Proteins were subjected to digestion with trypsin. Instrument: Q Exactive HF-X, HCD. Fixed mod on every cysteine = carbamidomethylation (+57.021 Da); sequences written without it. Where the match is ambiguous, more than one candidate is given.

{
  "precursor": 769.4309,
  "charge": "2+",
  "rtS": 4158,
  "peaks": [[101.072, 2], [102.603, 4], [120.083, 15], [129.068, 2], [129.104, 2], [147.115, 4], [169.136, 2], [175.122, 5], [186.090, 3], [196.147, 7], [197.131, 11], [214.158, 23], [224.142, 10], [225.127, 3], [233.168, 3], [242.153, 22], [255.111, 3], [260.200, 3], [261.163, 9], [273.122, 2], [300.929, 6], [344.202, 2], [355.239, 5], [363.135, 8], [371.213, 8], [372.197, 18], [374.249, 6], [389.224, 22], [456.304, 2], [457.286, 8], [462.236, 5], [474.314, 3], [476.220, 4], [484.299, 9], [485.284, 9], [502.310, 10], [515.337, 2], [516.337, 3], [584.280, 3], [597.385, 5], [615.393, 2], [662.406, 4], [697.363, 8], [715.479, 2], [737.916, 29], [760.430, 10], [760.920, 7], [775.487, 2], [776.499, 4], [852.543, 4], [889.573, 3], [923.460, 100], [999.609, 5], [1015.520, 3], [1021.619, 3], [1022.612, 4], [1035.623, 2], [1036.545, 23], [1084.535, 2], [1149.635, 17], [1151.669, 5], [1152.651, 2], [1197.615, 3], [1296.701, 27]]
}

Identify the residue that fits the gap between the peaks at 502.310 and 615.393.
Here the gap is 113.083, a match for leucine or isoleucine (L/I) with its residue mass of 113.084.

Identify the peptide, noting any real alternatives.
QLFLLPELMFMR
Match confidence: high, 99%

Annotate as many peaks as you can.
- 175.12: y1+
- 584.28: y4+
- 697.36: y5+
- 923.46: y7+
- 462.24: y7++
- 1036.55: y8+
- 1149.64: y9+
- 1296.70: y10+
- 242.15: b2+
- 389.22: b3+
- 502.31: b4+
- 615.39: b5+
- 224.14: b2-H2O+
- 225.13: b2-NH3+
- 371.21: b3-H2O+
- 372.20: b3-NH3+
- 484.30: b4-H2O+
- 485.28: b4-NH3+
- 597.39: b5-H2O+
- 101.07: a1+
- 214.16: a2+
- 474.31: a4+
- 760.43: precursor-H2O++
- 760.92: precursor-NH3++
- 233.17: internal-LF-CO
- 261.16: internal-LF
- 374.25: internal-LFL
- 120.08: immonium F

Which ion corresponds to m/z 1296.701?
That peak, m/z 1296.701, is y10+: the last 10 residues (FLLPELMFMR), charge 1+.

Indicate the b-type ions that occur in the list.
b2, b3, b4 and b5.

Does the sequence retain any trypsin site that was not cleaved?
It has none.

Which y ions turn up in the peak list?
y1, y4, y5, y7, y8, y9 and y10.